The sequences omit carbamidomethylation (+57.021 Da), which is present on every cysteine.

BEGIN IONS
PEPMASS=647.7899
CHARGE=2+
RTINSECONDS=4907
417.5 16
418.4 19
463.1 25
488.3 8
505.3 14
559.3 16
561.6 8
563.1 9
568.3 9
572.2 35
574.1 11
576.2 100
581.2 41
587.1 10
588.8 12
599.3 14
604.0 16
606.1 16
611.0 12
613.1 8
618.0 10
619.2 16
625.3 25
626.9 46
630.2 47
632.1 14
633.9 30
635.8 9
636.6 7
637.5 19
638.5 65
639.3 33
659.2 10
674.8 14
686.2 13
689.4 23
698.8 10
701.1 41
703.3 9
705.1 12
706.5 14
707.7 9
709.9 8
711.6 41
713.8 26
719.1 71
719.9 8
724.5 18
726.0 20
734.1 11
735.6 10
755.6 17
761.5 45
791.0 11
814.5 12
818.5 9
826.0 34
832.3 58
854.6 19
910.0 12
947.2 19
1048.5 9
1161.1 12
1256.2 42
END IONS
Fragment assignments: 576.2 = y(5), 719.1 = b(6), 638.5 = parent-H2O++, 832.3 = b(7), 701.1 = b(6)-H2O, 463.1 = y(4), 689.4 = y(6), 947.2 = b(8), 606.1 = b(5), 505.3 = b(4), 1048.5 = y(9) or b(9), 719.9 = b(6) iso1
Proposed sequence: DMEETILDTLD (confidence 99%)
Elemental formula: C53H87N11O24S | Calculated monoisotopic mass: 1293.5646 Da | Precursor mass error: +0.5 ppm | Matched intensity: 32% | Backbone bonds with an ion: 5 of 10 | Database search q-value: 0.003 | Specificity: one end was not made by the enzyme | Residues whose order the peaks leave open: D1-E4, T9-D11

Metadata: Sample from Nephila pilipes. Dragline silk proteins analysed by LC-MS/MS on an LTQ Orbitrap. Conditions of this sample: material: dragline silk. Digestion: trypsin. The mass spectrometer was LTQ Orbitrap. Fragment masses are of low resolution, good to about 0.5 m/z.